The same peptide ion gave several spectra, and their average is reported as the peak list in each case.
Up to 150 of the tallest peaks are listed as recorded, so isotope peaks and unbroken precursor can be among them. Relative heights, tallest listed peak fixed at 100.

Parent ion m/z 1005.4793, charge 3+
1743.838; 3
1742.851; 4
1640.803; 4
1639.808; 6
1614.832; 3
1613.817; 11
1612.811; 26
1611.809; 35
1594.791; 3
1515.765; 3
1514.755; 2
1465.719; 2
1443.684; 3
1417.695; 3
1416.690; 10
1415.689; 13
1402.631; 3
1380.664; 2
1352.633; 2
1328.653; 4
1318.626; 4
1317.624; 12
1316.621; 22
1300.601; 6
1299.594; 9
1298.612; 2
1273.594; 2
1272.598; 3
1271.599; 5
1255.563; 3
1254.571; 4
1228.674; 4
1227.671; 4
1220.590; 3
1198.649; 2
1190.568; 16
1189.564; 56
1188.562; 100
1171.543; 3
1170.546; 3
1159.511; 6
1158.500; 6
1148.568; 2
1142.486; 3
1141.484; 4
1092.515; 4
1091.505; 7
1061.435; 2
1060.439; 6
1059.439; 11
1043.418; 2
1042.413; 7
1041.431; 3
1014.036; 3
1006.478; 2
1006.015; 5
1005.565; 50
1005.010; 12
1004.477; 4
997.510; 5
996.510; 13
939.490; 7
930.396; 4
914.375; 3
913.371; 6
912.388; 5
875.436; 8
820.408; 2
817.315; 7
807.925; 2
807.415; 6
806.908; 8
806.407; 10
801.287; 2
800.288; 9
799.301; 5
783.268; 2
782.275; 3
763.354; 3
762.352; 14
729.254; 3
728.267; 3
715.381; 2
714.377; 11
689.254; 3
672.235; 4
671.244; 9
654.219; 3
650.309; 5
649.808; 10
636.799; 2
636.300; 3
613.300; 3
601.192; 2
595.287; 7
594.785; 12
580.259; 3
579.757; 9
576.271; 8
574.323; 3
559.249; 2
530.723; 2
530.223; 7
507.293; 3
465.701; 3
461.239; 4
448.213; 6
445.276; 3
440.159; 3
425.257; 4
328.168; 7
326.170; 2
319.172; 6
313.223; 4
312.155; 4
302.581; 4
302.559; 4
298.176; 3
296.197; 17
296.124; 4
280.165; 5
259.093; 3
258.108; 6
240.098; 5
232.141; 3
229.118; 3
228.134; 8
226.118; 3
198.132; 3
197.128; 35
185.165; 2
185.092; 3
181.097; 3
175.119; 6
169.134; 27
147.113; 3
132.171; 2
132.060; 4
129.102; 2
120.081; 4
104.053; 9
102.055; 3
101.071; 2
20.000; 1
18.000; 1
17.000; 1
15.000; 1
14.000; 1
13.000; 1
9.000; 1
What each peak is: 175.119 is y1 +R, 232.141 is y2 +G, 319.172 is y3 +S, 448.213 is y4 +E, 576.271 is y5 +Q, 762.352 is y6 +W, 875.436 is y7 +L, 1091.505 is y9 +SE, 1188.562 is y10 +P, 594.785 is y10^2+, 1316.621 is y11 +Q, 1415.689 is y12 +V, 1514.755 is y13 +V, 1611.809 is y14 +P, 806.407 is y14^2+, 1742.851 is y15 +M, 259.093 is b2 +EE, 559.249 is y5-NH3, 1170.546 is y10-H2O, 1171.543 is y10-NH3, 1298.612 is y11-H2O, 1299.594 is y11-NH3, 649.808 is y11-H2O^2+, 1594.791 is y14-NH3, 601.192 is b5-H2O, 729.254 is b7-H2O, 800.288 is b8-H2O, 913.371 is b9-H2O, 1042.413 is b10-H2O, 1141.484 is b11-H2O, 1254.571 is b12-H2O, 102.055 is a1, 169.134 is PV-CO internal, 185.092 is PS internal, 197.128 is PV internal, 226.118 is QP internal, 228.134 is VQ internal, 229.118 is EV internal, 240.098 is QE-H2O internal, 258.108 is QE internal, 296.197 is PVV internal, 328.168 is MPV internal, 613.300 is PSELW internal, 101.071 is immonium Q, 104.053 is immonium M, 198.132 is PV internal 13C, 595.287 is y10^2+ 13C, 650.309 is y11-H2O^2+ 13C, 763.354 is y6 13C, 801.287 is b8-H2O 13C, 806.908 is y14^2+ 13C, 807.415 is y14^2+ 13C2, 807.925 is y14^2+ 13C3, 914.375 is b9-H2O 13C, 1043.418 is b10-H2O 13C, 1092.515 is y9 13C, 1142.486 is b11-H2O 13C, 1189.564 is y10 13C, 1190.568 is y10 13C2, 1255.563 is b12-H2O 13C, 1300.601 is y11-NH3 13C, 1317.624 is y11 13C, 1318.626 is y11 13C2, 1416.690 is y12 13C, 1417.695 is y12 13C2, 1515.765 is y13 13C, 1612.811 is y14 13C, 1613.817 is y14 13C2, 1614.832 is y14 13C3, 1743.838 is y15 13C
Ranked matches:
1. EEMNN(deam)AGAIEVLMPVVQPSELWQESGR (tentative)
2. EEMN(deam)NAGAIEVLMPVVQPSELWQESGR (tentative)
3. EEMNNAGAIEVLMPVVQ(deam)PSELWQESGR (doubtful)
These differ only in where the modification sits.

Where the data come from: This sample is of Escherichia coli origin. Tandem mass spectra were obtained by HCD.